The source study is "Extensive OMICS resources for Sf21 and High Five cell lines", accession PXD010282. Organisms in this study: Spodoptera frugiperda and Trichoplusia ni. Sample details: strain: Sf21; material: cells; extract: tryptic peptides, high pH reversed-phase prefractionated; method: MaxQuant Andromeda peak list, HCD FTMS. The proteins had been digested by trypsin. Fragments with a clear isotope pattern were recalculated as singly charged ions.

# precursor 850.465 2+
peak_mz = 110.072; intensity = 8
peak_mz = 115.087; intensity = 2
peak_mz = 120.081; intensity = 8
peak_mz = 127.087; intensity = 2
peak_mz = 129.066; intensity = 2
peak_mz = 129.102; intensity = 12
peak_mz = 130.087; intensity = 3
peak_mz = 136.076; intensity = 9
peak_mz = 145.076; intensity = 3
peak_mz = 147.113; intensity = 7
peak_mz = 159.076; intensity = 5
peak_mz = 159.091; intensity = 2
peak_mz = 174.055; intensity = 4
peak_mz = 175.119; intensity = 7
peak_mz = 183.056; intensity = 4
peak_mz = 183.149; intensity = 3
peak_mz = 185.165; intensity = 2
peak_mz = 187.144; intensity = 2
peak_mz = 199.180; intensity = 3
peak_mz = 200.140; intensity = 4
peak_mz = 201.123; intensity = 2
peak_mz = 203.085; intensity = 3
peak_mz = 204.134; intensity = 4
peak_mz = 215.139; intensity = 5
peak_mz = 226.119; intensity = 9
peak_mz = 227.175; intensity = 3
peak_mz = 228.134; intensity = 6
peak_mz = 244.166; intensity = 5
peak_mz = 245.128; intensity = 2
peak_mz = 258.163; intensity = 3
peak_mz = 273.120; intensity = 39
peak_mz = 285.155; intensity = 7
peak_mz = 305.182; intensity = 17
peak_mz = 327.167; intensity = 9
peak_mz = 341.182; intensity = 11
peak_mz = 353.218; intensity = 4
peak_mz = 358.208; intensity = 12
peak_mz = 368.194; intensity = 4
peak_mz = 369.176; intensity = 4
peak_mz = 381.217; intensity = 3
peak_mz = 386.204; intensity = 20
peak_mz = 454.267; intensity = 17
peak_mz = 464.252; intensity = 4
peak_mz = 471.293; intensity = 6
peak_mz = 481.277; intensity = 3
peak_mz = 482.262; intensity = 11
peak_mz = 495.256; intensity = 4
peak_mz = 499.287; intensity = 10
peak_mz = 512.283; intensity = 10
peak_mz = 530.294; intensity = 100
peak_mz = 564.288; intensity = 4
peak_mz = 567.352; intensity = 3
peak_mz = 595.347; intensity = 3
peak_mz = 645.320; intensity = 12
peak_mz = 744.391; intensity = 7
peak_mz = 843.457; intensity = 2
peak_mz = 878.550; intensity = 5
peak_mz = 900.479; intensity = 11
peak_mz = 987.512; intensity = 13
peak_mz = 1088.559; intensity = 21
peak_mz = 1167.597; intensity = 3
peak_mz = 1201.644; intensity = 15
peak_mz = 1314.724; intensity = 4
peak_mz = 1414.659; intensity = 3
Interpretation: TGNLLLTSGVVDPQTGK
ID confidence: near certain
Modifications: none
Formula: C73H126N20O26
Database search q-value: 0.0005
Stretches of unproven order: T1-G2, P13-Q14
Labelled peaks:
m/z 129.10: y1-H2O
m/z 130.09: y1-NH3
m/z 147.11: y1
m/z 159.08: b2
m/z 187.14: internal LT-CO
m/z 199.18: internal LL-CO
m/z 200.14: internal NL-CO
m/z 204.13: y2
m/z 215.14: internal LT
m/z 226.12: internal PQ
m/z 227.18: internal LL
m/z 228.13: internal NL
m/z 273.12: b3
m/z 285.16: internal GNL
m/z 305.18: y3
m/z 327.17: internal PQT
m/z 358.21: a4
m/z 368.19: b4-H2O
m/z 369.18: b4-NH3
m/z 386.20: b4
m/z 471.29: a5
m/z 481.28: b5-H2O
m/z 482.26: b5-NH3
m/z 499.29: b5
m/z 512.28: y5-H2O
m/z 530.29: y5
m/z 595.35: b6-NH3
m/z 645.32: y6
m/z 744.39: y7
m/z 843.46: y8
m/z 900.48: y9
m/z 987.51: y10
m/z 1088.56: y11
m/z 1201.64: y12
m/z 1314.72: y13